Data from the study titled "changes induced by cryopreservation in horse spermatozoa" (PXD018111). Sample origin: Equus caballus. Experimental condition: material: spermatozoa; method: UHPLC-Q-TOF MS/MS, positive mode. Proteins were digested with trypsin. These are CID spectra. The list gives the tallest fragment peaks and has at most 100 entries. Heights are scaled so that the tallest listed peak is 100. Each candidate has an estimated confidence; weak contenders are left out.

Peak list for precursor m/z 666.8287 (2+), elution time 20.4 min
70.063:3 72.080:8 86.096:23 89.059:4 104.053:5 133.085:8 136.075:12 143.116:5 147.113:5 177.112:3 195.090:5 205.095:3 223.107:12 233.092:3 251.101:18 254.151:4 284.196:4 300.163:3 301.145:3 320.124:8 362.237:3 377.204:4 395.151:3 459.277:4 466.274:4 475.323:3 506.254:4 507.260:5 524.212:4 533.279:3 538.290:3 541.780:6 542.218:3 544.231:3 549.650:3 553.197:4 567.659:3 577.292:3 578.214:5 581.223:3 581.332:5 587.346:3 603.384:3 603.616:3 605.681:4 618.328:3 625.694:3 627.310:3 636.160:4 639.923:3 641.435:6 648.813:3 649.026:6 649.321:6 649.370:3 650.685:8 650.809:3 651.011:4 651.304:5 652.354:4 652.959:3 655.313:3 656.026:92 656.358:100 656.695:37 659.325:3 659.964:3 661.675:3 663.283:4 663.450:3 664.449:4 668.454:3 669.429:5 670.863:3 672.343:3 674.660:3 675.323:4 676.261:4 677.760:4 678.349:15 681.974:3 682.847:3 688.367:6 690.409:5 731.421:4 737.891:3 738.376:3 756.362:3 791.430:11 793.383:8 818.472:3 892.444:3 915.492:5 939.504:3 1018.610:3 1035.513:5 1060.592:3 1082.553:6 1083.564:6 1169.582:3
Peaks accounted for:
147.113	y1
577.292	y5
678.349	y6
791.430	y7
1082.553	y10
541.780	y10^2+
1169.582	y11
251.101	b2
395.151	b4
542.218	b5
655.313	b6
756.362	b7
233.092	b2-H2O
320.124	b3-H2O
524.212	b5-H2O
223.107	a2
627.310	a6
86.096	imm L/I
104.053	imm M
136.075	imm Y
1083.564	y10 iso1
Peptide: YSSGFITADMIK - 99%
Mods: none | Chemical formula: C60H93N13O19S | Calculated monoisotopic mass: 1331.6431 Da | Precursor error: -0.2 ppm | Explained intensity: 22% | Backbone bonds with an ion: 7 of 11 | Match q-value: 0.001 | Protein: NADH-cytochrome b5 reductase (CYB5R2, F7DV24) | Position in protein: 259-270 | Protein's organism: Equus caballus | Observed mass: 1331.643 Da | Order not shown by the fragments: S3-G4, A8-I11